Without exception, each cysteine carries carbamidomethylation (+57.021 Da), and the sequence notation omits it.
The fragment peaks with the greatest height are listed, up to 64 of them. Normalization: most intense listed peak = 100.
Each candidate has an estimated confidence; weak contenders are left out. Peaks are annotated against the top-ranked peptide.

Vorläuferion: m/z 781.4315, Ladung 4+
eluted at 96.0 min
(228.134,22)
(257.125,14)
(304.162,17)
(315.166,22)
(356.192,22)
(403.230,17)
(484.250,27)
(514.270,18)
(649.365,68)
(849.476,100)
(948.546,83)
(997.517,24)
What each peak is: {"304.162": "y2 +ER", "403.230": "y3 +V", "649.365": "y5 +FV", "849.476": "y7 +SL", "948.546": "y8 +V", "228.134": "b3 +AGV", "356.192": "b4 +Q", "484.250": "b5 +Q", "997.517": "b10-H2O", "257.125": "internal QQ", "315.166": "internal VNT"}
Best candidate: AGVQQPVYATIGSGIVNTAFTVVSLFVVER 90%
PTMs: none
Monoisotopic mass: 3121.6812 Da
Intensity explained: 96%
Backbone bonds with an ion: 8 of 29
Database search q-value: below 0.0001
Protein: Solute carrier family 2, facilitated glucose transporter member 1 (Slc2a1, P17809)
Residues the ladder does not order: A1-V3, P6-V22, S24-L25, F26-V27, E29-R30

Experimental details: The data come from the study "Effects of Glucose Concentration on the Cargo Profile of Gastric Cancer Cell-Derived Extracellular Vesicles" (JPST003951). Sample origin: Mus musculus. The sample: strain: GAN-KP gastric cancer cells; material: extracellular vesicles from conditioned medium. Protein cleavage by trypsin. Spectra from Q Exactive.